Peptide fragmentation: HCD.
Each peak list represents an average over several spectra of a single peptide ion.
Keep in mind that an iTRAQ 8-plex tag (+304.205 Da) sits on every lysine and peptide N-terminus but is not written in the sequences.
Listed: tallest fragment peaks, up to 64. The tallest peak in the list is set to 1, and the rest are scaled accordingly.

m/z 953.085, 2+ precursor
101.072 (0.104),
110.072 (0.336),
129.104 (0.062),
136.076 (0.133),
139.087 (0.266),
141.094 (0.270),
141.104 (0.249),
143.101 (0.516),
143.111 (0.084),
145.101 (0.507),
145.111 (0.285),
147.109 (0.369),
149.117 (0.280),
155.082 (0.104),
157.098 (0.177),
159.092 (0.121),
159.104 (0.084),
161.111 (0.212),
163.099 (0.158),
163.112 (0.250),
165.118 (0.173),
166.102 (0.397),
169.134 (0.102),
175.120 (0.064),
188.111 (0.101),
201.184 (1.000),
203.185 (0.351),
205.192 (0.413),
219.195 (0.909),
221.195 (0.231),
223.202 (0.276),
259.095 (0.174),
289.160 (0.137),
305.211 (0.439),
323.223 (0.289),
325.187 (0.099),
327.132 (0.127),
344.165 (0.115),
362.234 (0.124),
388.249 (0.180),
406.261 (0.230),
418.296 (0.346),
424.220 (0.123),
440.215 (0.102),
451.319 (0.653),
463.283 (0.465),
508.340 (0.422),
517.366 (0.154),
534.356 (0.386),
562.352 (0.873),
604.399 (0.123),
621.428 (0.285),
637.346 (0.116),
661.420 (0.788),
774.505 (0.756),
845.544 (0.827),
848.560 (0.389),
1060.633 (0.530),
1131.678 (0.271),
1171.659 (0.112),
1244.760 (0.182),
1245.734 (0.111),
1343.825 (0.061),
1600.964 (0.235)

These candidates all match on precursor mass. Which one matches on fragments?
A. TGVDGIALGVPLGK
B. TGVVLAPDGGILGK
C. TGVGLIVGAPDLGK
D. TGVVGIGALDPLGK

Chosen: B (TGVVLAPDGGILGK).

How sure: 0.99
Peak annotations: y1 at 451.319; y2 at 508.340; y3 at 621.428; y6 at 848.560; y8 at 1060.633; y9 at 1131.678; y10 at 1244.760; y11 at 1343.825; b1 at 406.261; b2 at 463.283; b3 at 562.352; b4 at 661.420; b5 at 774.505; b6 at 845.544; b10 at 1171.659; y3-17 at 604.399; a3 at 534.356; internal PDGG at 327.132; internal PDGGI at 440.215; whole tag at 305.211